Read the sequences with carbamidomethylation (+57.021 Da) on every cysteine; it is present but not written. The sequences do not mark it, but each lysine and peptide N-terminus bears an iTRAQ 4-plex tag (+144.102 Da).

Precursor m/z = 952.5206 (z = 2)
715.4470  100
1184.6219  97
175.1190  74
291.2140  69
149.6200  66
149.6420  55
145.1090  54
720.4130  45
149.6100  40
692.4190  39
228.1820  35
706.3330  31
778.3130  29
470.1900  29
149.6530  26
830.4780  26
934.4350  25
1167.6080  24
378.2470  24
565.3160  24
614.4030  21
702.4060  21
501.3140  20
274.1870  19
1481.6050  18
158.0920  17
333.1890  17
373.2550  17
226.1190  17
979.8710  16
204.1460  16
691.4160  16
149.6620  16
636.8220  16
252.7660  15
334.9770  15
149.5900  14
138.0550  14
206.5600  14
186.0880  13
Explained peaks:
  175.1190 y1 +R
  274.1870 y2 +V
  373.2550 y3 +V
  501.3140 y4 +Q
  614.4030 y5 +L
  715.4470 y6 +T
  830.4780 y7 +D
  1184.6219 y10 +PQE
  720.4130 b4
  158.0920 y1-NH3
  1167.6080 y10-NH3
  702.4060 b4-H2O
  636.8220 b9-H2O^2
  204.1460 a1
  333.1890 a2
  692.4190 a4
  226.1190 internal PQ
  470.1900 internal PQED
  145.1090 whole tag
Candidate: SESKPQEDTLQVVR
Probability correct: 99%
PTMs: only the fixed ones
Calculated monoisotopic mass: 1903.0254 Da
Precursor mass error: +0.6 ppm
Bonds covered: 8 of 13
From protein: Testis-specific serine/threonine-protein kinase 1 (Tssk1b, Q61241)
Taxon: Mus musculus
Residues the ladder does not order: S1-K4, P5-E7

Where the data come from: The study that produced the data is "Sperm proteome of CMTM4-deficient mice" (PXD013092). Organism of origin: Mus musculus. The sample: material: sperm; itraq mix: Cmtm4 knockout and wild type. The digestion used trypsin. Tandem mass spectra were obtained on Q Exactive.